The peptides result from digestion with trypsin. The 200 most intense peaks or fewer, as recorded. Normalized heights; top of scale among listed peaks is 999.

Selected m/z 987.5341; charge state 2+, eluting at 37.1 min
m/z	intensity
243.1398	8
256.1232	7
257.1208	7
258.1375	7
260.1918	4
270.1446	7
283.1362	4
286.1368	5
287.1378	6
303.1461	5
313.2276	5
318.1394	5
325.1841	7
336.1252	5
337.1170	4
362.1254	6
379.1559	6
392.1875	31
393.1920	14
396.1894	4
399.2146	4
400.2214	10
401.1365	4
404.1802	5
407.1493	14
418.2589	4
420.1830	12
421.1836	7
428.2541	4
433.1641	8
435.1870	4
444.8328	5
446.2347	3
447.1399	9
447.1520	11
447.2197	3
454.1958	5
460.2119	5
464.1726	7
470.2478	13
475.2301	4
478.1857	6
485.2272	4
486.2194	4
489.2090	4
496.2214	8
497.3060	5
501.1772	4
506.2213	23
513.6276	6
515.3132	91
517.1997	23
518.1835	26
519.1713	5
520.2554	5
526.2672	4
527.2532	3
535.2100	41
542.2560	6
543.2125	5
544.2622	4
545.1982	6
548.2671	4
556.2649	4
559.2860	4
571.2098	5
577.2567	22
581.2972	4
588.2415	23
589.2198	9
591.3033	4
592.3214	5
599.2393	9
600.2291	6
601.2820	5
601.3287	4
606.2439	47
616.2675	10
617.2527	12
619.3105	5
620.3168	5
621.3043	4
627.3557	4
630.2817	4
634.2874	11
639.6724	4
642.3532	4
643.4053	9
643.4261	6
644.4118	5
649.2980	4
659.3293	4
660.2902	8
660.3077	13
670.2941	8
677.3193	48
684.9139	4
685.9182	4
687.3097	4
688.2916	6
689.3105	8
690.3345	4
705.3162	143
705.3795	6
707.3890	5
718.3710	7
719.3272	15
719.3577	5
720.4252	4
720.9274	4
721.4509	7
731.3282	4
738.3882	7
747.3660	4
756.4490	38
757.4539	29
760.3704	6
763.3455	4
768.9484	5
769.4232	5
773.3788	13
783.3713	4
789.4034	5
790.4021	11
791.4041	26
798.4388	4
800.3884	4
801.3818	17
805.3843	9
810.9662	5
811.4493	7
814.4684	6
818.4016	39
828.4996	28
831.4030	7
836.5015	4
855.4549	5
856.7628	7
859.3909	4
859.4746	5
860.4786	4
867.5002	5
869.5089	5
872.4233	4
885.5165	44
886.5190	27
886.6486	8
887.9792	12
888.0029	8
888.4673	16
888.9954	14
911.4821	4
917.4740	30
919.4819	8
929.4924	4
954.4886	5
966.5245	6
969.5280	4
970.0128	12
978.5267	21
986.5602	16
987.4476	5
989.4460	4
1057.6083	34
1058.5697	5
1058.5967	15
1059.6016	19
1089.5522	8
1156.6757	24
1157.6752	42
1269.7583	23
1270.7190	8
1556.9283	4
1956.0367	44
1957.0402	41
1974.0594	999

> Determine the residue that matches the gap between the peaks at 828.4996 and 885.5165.
The gap equals 57.0169 and corresponds to glycine (G), which has a residue mass of 57.0215.

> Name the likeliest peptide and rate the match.
AQGYDAVIVATGANKPGTLK (confident)

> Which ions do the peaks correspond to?
1974.0594 p, 705.3162 b7, 515.3132 y5, 677.3193 a7, 606.2439 b6, 885.5165 y9, 535.2100 b5, 818.4016 b8, 1057.6083 y11, 917.4740 b9, 828.4996 y8, 886.5190 y9 M+1, 518.1835 b5-NH3, 1156.6757 y12, 517.1997 b5-H2O, 1269.7583 y13, 588.2415 b6-H2O, 978.5267 p-H2O²⁺, 801.3818 b8-NH3, 420.1830 b4, 887.9792 y18²⁺, 790.4021 a8, 589.2198 b6-NH3, 643.4053 y6, 1089.5522 b11, 464.1726 int. QGYD, 257.1208 b3, 421.1836 b4 M+1, 811.4493 y8-NH3, 688.2916 b7-NH3, 768.9484 y16-H2O²⁺, 867.5002 y9-H2O, 497.3060 y5-H2O, 644.4118 y6 M+1, 769.4232 y16-NH3²⁺, 286.1368 int. DAV, 859.4746 y17²⁺, 800.3884 b8-H2O, 684.9139 y14²⁺, 969.5280 y10-NH3, 260.1918 y2, 687.3097 b7-H2O, 418.2589 y4, 720.4252 y15²⁺, 720.9274 y15²⁺ M+1

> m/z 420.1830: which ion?
The signal at m/z 420.1830 is annotated b4: the first 4 residues (AQGY), charge 1+.